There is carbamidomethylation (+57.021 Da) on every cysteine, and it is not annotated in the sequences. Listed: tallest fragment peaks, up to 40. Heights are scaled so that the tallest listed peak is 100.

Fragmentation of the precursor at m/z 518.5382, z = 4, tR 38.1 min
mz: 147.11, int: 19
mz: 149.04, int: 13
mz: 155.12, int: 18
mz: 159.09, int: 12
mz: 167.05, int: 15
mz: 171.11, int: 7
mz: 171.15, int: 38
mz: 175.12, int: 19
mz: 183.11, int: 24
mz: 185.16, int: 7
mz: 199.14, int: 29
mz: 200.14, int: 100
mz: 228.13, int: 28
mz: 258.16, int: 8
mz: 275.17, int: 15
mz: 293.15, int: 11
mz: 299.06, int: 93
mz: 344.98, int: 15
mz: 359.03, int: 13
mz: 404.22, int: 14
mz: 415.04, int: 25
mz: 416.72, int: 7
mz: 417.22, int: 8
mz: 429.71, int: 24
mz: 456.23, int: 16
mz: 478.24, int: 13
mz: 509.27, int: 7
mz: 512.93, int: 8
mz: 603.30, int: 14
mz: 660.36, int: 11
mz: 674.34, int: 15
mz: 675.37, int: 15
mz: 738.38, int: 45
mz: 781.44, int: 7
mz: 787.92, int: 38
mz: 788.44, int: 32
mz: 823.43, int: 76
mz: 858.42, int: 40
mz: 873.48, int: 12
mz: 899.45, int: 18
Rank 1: NIVVAVGGRPHIPEEVEGAK
ID confidence: high, 90%
Formula: C91H151N27O28 | Theoretical neutral mass: 2070.1222 Da | Explained intensity: 51% | Bonds covered: 8 of 19 | Source protein: Thioredoxin reductase (TGGT1_309730, S7W164) | Position in protein: 303-322 | Observed mass: 2070.124 Da
Assignments:
mz: 147.11, int: 19 y1
mz: 149.04, int: 13 unassigned
mz: 155.12, int: 18 unassigned
mz: 159.09, int: 12 unassigned
mz: 167.05, int: 15 unassigned
mz: 171.11, int: 7 internal VA
mz: 171.15, int: 38 internal VV-CO
mz: 175.12, int: 19 unassigned
mz: 183.11, int: 24 unassigned
mz: 185.16, int: 7 unassigned
mz: 199.14, int: 29 internal VV
mz: 200.14, int: 100 a2
mz: 228.13, int: 28 b2
mz: 258.16, int: 8 unassigned
mz: 275.17, int: 15 y3
mz: 293.15, int: 11 unassigned
mz: 299.06, int: 93 unassigned
mz: 344.98, int: 15 unassigned
mz: 359.03, int: 13 unassigned
mz: 404.22, int: 14 y4
mz: 415.04, int: 25 unassigned
mz: 416.72, int: 7 unassigned
mz: 417.22, int: 8 unassigned
mz: 429.71, int: 24 y8 2+
mz: 456.23, int: 16 unassigned
mz: 478.24, int: 13 unassigned
mz: 509.27, int: 7 unassigned
mz: 512.93, int: 8 unassigned
mz: 603.30, int: 14 unassigned
mz: 660.36, int: 11 unassigned
mz: 674.34, int: 15 unassigned
mz: 675.37, int: 15 unassigned
mz: 738.38, int: 45 y14 2+
mz: 781.44, int: 7 unassigned
mz: 787.92, int: 38 y15 2+
mz: 788.44, int: 32 unassigned
mz: 823.43, int: 76 y16 2+
mz: 858.42, int: 40 y8
mz: 873.48, int: 12 unassigned
mz: 899.45, int: 18 unassigned

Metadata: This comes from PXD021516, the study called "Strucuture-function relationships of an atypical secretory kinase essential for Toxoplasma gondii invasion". Sample species: Toxoplasma gondii GT1. Cleavage enzyme: trypsin. The peptides were measured on Q Exactive Plus.